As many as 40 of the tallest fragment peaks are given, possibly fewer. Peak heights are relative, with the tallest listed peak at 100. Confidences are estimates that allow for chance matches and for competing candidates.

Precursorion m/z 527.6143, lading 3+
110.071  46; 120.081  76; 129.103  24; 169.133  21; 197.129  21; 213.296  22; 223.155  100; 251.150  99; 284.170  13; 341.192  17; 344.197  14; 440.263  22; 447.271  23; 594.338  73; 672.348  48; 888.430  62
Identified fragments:
284.170: y2 +HK
341.192: y3 +G
440.263: y4 +V
672.348: y6 +TM
888.430: y8 +SE
251.150: b2 +HI
447.271: b4 +PV
594.338: b5 +F
129.103: y1-H2O
223.155: a2
169.133: int. PV-CO
197.129: int. PV
344.197: int. PVF
110.071: imm. H
120.081: imm. F
Potential peptides:
* HIPVFVSETMVGHK - 99%
Modified residues: none
Elemental formula: C72H113N19O19S
Explained intensity: 97%
Bond coverage: 8 of 13
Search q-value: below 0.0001
Source protein: 30S ribosomal protein S19 (rpsS, A0ACD4B4A0)
Position in protein: 57-70
Observed mass: 1579.821 Da

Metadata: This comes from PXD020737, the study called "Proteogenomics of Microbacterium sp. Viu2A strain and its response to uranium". Sampled organism(s): Microbacterium sp. Experimental condition: strain: Viu2A. Proteins were subjected to digestion with trypsin. Instrument = Q Exactive HF.